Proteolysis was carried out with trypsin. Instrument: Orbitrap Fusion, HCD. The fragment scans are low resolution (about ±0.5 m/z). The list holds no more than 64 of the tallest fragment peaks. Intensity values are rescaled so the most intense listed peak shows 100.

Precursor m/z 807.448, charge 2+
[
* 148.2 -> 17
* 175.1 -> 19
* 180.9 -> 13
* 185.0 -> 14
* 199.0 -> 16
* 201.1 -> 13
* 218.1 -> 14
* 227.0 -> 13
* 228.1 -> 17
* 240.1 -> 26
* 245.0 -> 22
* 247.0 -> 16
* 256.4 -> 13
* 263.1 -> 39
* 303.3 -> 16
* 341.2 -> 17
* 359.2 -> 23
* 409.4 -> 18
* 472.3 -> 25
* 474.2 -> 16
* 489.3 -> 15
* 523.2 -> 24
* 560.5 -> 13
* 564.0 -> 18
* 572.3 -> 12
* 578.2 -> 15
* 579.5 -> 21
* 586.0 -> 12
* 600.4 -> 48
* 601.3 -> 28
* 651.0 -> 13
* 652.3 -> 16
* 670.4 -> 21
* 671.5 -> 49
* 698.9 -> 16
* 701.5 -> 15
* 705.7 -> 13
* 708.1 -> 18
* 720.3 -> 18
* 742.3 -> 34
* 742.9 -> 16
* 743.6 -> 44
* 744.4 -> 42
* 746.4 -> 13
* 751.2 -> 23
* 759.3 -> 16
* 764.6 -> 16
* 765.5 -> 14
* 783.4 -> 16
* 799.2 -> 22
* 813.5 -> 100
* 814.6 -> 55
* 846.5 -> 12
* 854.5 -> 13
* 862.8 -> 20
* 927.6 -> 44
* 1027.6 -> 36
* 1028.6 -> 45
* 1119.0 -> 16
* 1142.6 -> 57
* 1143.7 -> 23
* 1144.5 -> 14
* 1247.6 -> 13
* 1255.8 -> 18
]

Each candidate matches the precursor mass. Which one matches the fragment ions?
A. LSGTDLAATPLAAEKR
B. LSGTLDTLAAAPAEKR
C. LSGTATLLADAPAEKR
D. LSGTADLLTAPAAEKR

B, which is LSGTLDTLAAAPAEKR. Series b and y, matched ions: 10 for A, 14 for B, 9 for C and 9 for D.

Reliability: 99%
Explained peaks: 175.1 (y1); 201.1 (b2); 240.1 (b3-H2O); 303.3 (y2); 341.2 (b4-H2O); 359.2 (b4); 472.3 (b5); 600.4 (y5); 670.4 (b7-H2O); 671.5 (y6); 742.3 (y7); 751.2 (y15(2+)); 783.4 (b8-H2O); 813.5 (y8); 814.6 (y8 isotope); 854.5 (b9-H2O); 1027.6 (y10); 1142.6 (y11); 1143.7 (y11 isotope); 1255.8 (y12)